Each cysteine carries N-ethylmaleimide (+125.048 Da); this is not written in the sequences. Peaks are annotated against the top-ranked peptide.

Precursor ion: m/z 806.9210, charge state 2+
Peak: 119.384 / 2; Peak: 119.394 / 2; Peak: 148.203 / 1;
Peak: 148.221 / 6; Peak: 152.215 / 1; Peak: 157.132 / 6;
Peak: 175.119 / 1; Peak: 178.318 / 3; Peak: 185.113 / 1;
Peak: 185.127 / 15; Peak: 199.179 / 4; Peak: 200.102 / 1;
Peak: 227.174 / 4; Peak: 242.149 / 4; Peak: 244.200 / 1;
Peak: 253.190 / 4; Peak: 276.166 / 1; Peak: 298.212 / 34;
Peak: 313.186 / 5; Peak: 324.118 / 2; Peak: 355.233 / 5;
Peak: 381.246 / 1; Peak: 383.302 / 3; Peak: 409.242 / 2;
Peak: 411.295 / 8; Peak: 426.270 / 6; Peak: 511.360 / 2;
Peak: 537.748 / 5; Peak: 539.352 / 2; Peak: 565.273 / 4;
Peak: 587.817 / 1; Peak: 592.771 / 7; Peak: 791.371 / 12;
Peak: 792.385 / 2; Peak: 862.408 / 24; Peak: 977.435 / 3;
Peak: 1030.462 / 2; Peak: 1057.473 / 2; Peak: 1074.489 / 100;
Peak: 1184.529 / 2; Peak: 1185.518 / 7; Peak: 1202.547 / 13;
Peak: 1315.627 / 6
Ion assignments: 157.132 a(2); 175.119 y(1); 185.127 b(2); 199.179 int. LL-CO; 227.174 int. LL; 242.149 int. LQ; 276.166 y(2); 298.212 b(3); 355.233 int. LLQ; 383.302 a(4); 411.295 b(4); 511.360 a(5); 537.748 y(10)++; 539.352 b(5); 565.273 y(5); 592.771 y(11)-H2O++; 791.371 y(7); 862.408 y(8); 977.435 y(9); 1057.473 y(10)-NH3; 1074.489 y(10); 1184.529 y(11)-H2O; 1185.518 y(11)-NH3; 1202.547 y(11); 1315.627 y(12)
Peptide: ALLLQPDAPETGMTR
How sure: very high
Error: -1.0 ppm | Bond coverage: 10 of 14 | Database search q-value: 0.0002 | Precursor neutral mass: 1611.827 Da

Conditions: Organisms in this study: Yarrowia lipolytica and Rhodotorula toruloides. The sample: strain: IFO0880; material: cells; method: label-free data-dependent acquisition, Orbitrap Fusion Lumos. Peptides were generated by digestion with trypsin. Note that fragmentation was by HCD.